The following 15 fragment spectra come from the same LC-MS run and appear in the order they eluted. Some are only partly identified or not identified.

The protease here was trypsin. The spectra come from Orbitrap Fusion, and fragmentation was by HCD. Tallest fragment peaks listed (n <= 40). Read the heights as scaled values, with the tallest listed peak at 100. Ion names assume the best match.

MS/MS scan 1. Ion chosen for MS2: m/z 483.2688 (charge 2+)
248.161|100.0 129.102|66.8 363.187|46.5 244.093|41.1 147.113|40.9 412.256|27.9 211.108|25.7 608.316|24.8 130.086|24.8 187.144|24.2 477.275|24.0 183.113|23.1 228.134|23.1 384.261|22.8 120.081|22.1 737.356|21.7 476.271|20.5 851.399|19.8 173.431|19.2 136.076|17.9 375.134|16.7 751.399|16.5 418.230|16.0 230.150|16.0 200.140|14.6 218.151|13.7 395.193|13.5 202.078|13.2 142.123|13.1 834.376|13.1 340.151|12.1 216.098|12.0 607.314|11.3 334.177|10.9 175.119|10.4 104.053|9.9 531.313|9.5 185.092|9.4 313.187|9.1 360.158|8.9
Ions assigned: y1 147.113 | y2 218.151 | y4 418.230 | y5 531.313 | y7 751.399 | y1-H2O 129.102 | y1-NH3 130.086 | y2-H2O 200.140 | a2 187.144 | Y immonium 136.076
Putative peptide: ITGYIAEAK
Chance of being right: 95%
Neutral mass: 964.523 Da; Residues the ladder does not order: I1-T2, G3-Y4, A6-E7

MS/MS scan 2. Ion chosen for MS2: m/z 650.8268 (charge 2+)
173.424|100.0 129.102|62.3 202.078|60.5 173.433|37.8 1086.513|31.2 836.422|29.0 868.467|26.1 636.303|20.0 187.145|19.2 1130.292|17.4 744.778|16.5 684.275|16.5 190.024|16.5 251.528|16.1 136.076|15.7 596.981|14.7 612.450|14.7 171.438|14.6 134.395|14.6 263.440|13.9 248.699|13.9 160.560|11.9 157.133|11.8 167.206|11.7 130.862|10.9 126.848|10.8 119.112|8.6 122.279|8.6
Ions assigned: y5 636.303 | y7 836.422 | y9 1086.513 | y1-H2O 129.102 | a2 187.145 | Y immonium 136.076
Putative peptide: ITSYTVEMQTK
Chance of being right: 85%
Neutral mass: 1299.639 Da; Residues the ladder does not order: I1-T2, S3-Y4, T5-V6, E7-K11

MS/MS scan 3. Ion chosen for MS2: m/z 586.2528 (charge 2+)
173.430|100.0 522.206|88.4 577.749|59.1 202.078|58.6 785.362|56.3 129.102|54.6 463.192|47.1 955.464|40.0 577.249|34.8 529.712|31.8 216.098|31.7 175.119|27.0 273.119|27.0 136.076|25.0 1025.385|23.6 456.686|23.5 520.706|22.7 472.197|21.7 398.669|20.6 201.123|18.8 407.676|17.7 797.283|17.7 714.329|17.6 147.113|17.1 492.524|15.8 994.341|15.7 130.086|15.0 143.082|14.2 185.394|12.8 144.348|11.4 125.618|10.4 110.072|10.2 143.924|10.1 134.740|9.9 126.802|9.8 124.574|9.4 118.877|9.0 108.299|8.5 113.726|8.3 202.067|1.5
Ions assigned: none made
Putative peptide: unknown
Neutral mass: 1170.491 Da

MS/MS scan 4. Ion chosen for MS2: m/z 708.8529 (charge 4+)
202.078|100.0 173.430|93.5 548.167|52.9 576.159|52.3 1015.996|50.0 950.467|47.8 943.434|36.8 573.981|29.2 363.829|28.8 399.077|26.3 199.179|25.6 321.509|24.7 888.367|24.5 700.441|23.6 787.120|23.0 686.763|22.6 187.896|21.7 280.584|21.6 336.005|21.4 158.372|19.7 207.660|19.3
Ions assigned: none made
Putative peptide: unknown
Neutral mass: 2831.382 Da

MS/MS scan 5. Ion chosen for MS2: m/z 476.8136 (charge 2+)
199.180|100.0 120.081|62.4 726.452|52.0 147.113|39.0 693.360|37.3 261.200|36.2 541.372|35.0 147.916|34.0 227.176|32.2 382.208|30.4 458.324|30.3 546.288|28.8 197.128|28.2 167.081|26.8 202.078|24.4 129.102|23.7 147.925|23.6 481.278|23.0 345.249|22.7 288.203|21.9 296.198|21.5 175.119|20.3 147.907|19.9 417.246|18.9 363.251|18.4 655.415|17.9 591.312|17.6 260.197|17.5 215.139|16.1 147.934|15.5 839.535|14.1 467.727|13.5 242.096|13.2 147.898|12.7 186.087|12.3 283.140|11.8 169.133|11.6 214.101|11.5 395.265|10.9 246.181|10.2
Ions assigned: y1 147.113 | y2 246.181 | y3 345.249 | y5 541.372 | y6 655.415 | y7 726.452 | y8 839.535 | b2 227.176 | y1-H2O 129.102 | a2 199.180 | int ANP 283.140 | int PVV 296.198 | int ANPV 382.208 | int PVVV 395.265
Putative peptide: LLANPVVVK
Chance of being right: 98%
Neutral mass: 951.613 Da; Residues the ladder does not order: P5-V6

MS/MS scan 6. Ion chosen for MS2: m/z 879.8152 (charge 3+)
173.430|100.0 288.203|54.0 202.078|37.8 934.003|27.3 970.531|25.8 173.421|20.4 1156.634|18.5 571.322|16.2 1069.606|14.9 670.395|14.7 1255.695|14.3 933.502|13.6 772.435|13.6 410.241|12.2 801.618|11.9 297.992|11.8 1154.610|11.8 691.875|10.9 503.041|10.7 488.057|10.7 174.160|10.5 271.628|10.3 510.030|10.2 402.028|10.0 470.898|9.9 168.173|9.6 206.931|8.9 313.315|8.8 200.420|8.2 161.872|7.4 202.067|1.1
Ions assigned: y2 288.203 | y5 571.322 | y6 670.395 | y9 970.531 | y10 1069.606 | y11 1156.634 | y12 1255.695 | y18++ 933.502 | b7 772.435 | b11 1154.610 | b13++ 691.875 | b4-NH3 410.241 | y18++ isotope 934.003
Putative peptide: IKANVM[Oxidation]VPGDIVEVSVGDKVPADIR
Chance of being right: 90%
Neutral mass: 2636.424 Da; Residues the ladder does not order: I1-V7, P8-I11, V12-E13, G17-K19, P21-D23, I24-R25

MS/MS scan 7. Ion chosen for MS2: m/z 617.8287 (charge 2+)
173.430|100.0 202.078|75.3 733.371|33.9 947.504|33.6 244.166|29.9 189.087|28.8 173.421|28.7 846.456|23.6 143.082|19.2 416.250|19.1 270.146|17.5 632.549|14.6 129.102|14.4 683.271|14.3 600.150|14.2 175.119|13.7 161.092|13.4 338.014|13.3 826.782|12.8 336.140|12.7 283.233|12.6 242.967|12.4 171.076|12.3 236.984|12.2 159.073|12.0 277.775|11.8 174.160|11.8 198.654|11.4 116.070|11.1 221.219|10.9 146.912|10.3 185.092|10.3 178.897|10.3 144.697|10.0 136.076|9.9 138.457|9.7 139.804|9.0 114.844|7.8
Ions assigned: y2 244.166 | y4 416.250 | y6 733.371 | y7 846.456 | y8 947.504 | b2 189.087 | y1-H2O 129.102 | b2-H2O 171.076 | b3-H2O 270.146 | a2 161.092
Putative peptide: STVTLMWTAPK
Chance of being right: 99%
Neutral mass: 1233.643 Da; Residues the ladder does not order: S1-T2, M6-W7, T8-A9, P10-K11

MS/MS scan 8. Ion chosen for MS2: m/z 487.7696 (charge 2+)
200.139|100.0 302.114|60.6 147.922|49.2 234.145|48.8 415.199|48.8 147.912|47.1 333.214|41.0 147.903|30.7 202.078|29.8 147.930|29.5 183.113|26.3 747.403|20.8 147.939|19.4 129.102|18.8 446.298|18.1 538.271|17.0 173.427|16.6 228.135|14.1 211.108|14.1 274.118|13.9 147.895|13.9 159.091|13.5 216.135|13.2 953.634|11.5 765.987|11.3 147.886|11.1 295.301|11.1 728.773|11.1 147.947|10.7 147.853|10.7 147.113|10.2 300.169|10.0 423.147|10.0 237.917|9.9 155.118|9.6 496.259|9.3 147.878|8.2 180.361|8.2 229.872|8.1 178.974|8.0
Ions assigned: y1 147.113 | y2 234.145 | y3 333.214 | y4 446.298 | y6 747.403 | b2 228.135 | y1-H2O 129.102 | y2-H2O 216.135 | b2-NH3 211.108 | a2 200.139 | int LDW 415.199 | W immonium 159.091
Putative peptide: NLDWLVSK
Chance of being right: 90%
Neutral mass: 973.525 Da; Residues the ladder does not order: N1-L2, D3-W4

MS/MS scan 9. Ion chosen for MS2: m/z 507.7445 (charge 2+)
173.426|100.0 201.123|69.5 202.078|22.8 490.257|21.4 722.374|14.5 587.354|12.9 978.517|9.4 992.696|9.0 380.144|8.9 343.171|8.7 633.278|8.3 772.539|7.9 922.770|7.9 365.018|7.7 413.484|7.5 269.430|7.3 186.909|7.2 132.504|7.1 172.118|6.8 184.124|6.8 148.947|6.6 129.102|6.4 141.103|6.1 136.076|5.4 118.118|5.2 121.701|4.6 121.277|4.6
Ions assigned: none made
Putative peptide: no confident match
Neutral mass: 1013.474 Da

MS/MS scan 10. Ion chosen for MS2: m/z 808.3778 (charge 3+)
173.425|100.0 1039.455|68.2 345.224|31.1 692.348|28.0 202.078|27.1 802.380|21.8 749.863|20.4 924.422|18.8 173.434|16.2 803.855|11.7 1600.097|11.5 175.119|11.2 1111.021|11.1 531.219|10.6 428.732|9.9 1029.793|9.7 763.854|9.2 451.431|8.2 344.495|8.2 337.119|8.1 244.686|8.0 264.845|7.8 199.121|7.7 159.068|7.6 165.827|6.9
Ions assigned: none made
Putative peptide: unknown
Neutral mass: 2422.112 Da

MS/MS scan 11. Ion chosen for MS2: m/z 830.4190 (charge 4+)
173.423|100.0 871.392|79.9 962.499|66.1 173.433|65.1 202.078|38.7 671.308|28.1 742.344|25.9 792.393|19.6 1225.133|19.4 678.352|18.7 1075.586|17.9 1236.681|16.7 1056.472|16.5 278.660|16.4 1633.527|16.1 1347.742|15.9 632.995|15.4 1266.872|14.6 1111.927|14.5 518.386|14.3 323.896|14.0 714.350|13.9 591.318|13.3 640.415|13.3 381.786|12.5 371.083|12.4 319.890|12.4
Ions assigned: y5 591.318 | y6 678.352 | y7 792.393 | y9 962.499 | y10 1075.586 | b5 671.308 | b6 742.344 | b7 871.392 | a6 714.350
Putative peptide: QREEQAEPDGTEVADKIAYLLGLNSAEMLK
Chance of being right: 90%
Neutral mass: 3317.647 Da; Residues the ladder does not order: Q1-Q5, P8-L20, G22-L23, A26-K30

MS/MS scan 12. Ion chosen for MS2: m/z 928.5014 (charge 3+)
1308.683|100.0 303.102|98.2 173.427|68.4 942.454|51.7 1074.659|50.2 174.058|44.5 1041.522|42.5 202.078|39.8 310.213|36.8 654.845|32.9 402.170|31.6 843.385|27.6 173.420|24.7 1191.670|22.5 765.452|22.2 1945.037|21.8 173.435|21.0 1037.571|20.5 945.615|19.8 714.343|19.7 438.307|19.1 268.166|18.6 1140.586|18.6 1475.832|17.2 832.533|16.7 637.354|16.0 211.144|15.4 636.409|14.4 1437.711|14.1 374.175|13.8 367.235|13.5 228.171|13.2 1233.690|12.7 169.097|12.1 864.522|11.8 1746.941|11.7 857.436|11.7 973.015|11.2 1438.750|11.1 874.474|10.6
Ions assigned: y6 714.343 | y7 843.385 | y8 942.454 | y9 1041.522 | y10 1140.586 | y12 1308.683 | y12++ 654.845 | y13 1437.711 | y16 1746.941 | y18 1945.037 | y18++ 973.015 | y22++ 1191.670 | b1 174.058 | b2 303.102 | b3 402.170 | b9 1037.571 | b11 1233.690 | b13 1475.832 | a3 374.175 | int PA 169.097 | int PI 211.144 | int VK 228.171 | int PAV 268.166 | int VPI 310.213 | int PAVV 367.235 | int PIVK 438.307 | int PIVKPT 636.409 | int PTPVLE 637.354
Putative peptide: [Acetyl]-MEVPIVKPTPVLEPAVVVEHTEEAK
Chance of being right: 99%
Neutral mass: 2782.482 Da; Residues the ladder does not order: P4-K7, P8-T9, P10-V11, P14-A15, H20-K25

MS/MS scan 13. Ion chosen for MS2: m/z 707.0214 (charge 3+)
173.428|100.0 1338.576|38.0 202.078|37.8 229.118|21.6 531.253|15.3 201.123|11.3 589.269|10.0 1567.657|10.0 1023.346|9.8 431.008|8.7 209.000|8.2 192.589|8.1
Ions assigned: y5 531.253 | y11 1338.576 | b2 229.118 | a2 201.123
Putative peptide: VELTPLKPWDDFFPGSDR
Chance of being right: 60%
Neutral mass: 2118.042 Da

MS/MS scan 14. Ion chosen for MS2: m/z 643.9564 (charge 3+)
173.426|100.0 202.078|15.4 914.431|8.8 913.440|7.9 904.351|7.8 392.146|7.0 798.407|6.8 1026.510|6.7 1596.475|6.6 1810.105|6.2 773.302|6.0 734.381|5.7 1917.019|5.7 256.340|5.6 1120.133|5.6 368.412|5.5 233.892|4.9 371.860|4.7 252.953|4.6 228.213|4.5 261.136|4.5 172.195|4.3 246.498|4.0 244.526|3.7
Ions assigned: y6 798.407 | y7 913.440 | y8 1026.510 | b8 773.302 | b9 904.351
Putative peptide: DGDKNADGMLDFDEFLK
Chance of being right: 90%
Neutral mass: 1928.847 Da; Residues the ladder does not order: D1-G8, F12-K17

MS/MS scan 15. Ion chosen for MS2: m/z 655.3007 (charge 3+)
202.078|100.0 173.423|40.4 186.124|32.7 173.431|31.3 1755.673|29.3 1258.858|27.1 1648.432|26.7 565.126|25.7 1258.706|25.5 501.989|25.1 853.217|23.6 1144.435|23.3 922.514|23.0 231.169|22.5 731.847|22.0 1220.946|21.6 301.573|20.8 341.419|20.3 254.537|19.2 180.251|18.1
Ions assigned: none made
Putative peptide: unassigned
Neutral mass: 1962.880 Da